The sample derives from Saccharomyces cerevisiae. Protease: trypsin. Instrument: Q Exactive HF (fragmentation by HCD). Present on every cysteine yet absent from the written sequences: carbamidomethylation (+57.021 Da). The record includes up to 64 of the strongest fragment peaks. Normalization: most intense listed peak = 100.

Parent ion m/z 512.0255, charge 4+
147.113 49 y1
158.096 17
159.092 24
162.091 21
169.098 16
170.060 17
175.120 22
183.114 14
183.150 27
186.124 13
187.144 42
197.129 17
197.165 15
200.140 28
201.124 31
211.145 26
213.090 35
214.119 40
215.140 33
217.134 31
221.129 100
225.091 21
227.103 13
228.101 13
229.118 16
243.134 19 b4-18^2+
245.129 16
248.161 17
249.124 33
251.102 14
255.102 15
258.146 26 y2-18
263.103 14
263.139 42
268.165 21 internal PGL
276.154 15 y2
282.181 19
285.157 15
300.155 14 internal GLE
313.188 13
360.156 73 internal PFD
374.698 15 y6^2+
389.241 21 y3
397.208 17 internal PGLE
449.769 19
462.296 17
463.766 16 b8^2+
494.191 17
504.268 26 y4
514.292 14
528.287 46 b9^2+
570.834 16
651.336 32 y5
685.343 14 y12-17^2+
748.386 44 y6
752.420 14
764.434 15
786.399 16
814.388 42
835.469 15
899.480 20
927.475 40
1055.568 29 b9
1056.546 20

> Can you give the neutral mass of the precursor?
2044.073 Da, found by subtracting 1.00728 from the m/z and multiplying the difference by 4.

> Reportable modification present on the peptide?
No modifications to list.

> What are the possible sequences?
KLTCRPGLELEPFDLEK - confident

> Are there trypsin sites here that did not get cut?
1, C-terminal to K1.

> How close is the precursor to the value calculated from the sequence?
From the calculated m/z, 512.0239, an error of +3.2 ppm follows.

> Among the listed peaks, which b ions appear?
b8 and b9.

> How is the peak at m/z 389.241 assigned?
The peak at m/z 389.241 belongs to y3, i.e. the last 3 residues (LEK), charge 1+.